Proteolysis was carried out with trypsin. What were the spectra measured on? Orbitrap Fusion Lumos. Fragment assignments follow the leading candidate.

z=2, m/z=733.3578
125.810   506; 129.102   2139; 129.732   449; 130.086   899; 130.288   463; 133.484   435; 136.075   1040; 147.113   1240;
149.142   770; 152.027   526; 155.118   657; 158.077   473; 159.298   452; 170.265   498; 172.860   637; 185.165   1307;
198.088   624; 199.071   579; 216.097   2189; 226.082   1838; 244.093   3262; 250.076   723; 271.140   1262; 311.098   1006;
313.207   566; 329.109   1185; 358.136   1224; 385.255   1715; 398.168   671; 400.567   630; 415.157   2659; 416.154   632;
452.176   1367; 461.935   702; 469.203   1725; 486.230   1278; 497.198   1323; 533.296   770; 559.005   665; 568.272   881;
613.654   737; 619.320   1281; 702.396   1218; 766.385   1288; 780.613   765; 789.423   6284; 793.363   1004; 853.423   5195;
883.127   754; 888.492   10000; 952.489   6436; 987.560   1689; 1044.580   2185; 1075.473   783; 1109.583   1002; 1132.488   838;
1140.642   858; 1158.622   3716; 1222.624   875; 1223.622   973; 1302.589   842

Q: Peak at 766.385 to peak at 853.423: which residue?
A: With a residue mass of 87.032, serine (S) matches the gap of 87.038.

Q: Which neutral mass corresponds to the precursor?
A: It is 1464.701 Da, since (m/z − 1.00728) × 2 gives that value.

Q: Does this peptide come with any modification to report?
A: Yes, the peptide bears oxidation on M10.

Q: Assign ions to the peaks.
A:
m/z 216.097: a2
m/z 226.082: b2-H2O
m/z 244.093: b2
m/z 271.140: internal NGV
m/z 358.136: b3
m/z 385.255: y3
m/z 415.157: b4
m/z 497.198: b5-NH3
m/z 619.320: y5
m/z 702.396: y6-CH4SO
m/z 766.385: y6
m/z 789.423: y7-CH4SO
m/z 853.423: y7
m/z 888.492: y8-CH4SO
m/z 952.489: y8
m/z 987.560: y9-CH4SO
m/z 1044.580: y10-CH4SO
m/z 1158.622: y11-CH4SO
m/z 1222.624: y11
m/z 1223.622: y11 M+1

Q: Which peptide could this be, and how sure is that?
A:
#1 NENGVVSFSM[+15.9949]PIR, 99%

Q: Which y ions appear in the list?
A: y3, y5, y6, y7, y8 and y11.

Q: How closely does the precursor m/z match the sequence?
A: Computed m/z 733.3588, giving -1.4 ppm error.